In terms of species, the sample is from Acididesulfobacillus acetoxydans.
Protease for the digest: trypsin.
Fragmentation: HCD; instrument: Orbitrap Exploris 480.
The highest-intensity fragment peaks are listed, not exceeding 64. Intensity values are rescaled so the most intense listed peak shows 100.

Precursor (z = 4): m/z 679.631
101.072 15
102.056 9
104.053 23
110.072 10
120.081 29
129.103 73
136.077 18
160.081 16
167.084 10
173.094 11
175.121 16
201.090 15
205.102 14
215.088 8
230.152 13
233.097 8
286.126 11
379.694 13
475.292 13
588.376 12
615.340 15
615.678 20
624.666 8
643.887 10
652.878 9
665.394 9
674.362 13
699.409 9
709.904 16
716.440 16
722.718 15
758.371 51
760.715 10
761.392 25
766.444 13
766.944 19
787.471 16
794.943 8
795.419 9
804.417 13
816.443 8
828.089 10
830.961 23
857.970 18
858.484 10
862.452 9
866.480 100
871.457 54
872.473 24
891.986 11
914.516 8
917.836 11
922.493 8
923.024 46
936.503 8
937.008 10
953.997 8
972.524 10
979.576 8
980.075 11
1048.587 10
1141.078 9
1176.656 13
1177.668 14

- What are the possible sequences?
  TKAEAEQIIAELNKGANFAQLAKEK
Probability: 99%

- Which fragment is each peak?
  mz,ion
101.072,immonium Q
102.056,immonium E
120.081,immonium F
129.103,y1-H2O
173.094,int. AE-CO
201.090,int. AE
230.152,b2
379.694,b7++
475.292,y4
588.376,y5
615.678,y17+++
652.878,y12++
699.409,y6-NH3
709.904,y13++
716.440,y6
758.371,b7
766.444,y14++
766.944,y14++ 13C
787.471,y7
830.961,y15++
857.970,y16-NH3++
866.480,y16++
871.457,b8
914.516,y17-NH3++
923.024,y17++
979.576,y18++
980.075,y18++ 13C
1048.587,y9
1176.656,y11
1177.668,y11 13C

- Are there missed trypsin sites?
  3 missed, following K2, K14 and K23.

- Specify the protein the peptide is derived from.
  peptidylprolyl isomerase (DEACI_0531, A0A8S0XV02), residues 181 to 205 (shared; other genes: 1).

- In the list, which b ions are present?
  b2, b7 and b8.

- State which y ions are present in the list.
  y4, y5, y6, y7, y9, y11, y12, y13, y14, y15, y16, y17 and y18.